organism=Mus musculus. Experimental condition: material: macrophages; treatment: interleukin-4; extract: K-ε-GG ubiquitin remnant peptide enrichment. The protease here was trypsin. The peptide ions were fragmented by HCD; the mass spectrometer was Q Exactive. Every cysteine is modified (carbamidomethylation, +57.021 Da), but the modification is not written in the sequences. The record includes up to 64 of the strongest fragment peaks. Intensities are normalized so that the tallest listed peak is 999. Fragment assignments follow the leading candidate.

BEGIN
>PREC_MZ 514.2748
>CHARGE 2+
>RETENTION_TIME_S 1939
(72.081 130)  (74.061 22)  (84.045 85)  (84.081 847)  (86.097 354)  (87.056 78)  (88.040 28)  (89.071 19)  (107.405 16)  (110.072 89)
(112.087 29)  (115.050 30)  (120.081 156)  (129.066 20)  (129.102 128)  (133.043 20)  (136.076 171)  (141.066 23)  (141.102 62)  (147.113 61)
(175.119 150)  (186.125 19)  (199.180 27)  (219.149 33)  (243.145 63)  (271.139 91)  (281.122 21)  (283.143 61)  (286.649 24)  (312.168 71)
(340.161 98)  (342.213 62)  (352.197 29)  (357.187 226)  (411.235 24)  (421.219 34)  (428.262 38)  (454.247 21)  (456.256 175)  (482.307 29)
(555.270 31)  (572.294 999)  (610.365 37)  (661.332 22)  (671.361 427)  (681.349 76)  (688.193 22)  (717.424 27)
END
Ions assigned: 72.081 V immonium | 87.056 a1 | 112.087 R-NH3 immonium | 175.119 y1 | 286.649 y4(2+) | 340.161 b2-NH3 | 342.213 K(+114.04)V internal | 357.187 b2 | 428.262 a3 | 456.256 b3 | 555.270 y4-NH3 | 572.294 y4 | 671.361 y5
ID: NK(+114.04)VPWNR, probability 85%
Modified residues: a diglycine remnant of ubiquitin on K2 | Formula: C45H70N16O12 | Theoretical neutral mass: 1026.5359 Da | Precursor error: -0.8 ppm | Matched intensity: 46% | Bond coverage: 3 of 6 | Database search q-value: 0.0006 | Measured neutral mass: 1026.535 Da | Order not fixed by the main ion series: N1-K2, P4-N6